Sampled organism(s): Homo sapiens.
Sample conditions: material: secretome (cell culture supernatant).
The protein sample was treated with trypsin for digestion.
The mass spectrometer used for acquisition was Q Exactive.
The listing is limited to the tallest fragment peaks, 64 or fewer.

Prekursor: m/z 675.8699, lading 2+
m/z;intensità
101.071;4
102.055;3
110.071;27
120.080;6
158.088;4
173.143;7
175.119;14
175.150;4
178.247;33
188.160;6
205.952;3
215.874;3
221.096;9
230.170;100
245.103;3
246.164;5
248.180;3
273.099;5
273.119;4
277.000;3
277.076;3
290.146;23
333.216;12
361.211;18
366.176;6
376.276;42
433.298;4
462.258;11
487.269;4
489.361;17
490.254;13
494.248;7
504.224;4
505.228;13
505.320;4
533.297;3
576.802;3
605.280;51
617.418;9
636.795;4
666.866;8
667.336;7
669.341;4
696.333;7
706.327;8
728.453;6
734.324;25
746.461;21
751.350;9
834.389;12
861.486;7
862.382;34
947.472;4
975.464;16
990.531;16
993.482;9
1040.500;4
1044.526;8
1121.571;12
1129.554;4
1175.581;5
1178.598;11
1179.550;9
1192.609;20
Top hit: [+229.1629]-MEDEQLK[+229.1629]
Probability: 99%
Modified residues: a TMT 6/10/11-plex tag on the N-terminus and a TMT 6/10/11-plex tag on K7
Monoisotopic mass: 1349.7266 Da
Intensity explained: 57%
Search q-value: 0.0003
Protein match: Copper chaperone for superoxide dismutase (CCS, O14618)
Residues whose order the peaks leave open: none
Peak identities: 376.276 y1 +K[+229.1629]; 489.361 y2 +L; 617.418 y3 +Q; 746.461 y4 +E; 861.486 y5 +D; 990.531 y6 +E; 361.211 b1 +[+229.1629]-M; 490.254 b2 +E; 605.280 b3 +D; 734.324 b4 +E; 862.382 b5 +Q; 975.464 b6 +L; 728.453 y4-18; 333.216 a1; 462.258 a2; 706.327 a4; 834.389 a5; 947.472 a6; 666.866 prec-18^2+; 101.071 imm. Q; 102.055 imm. E; 230.170 intact tag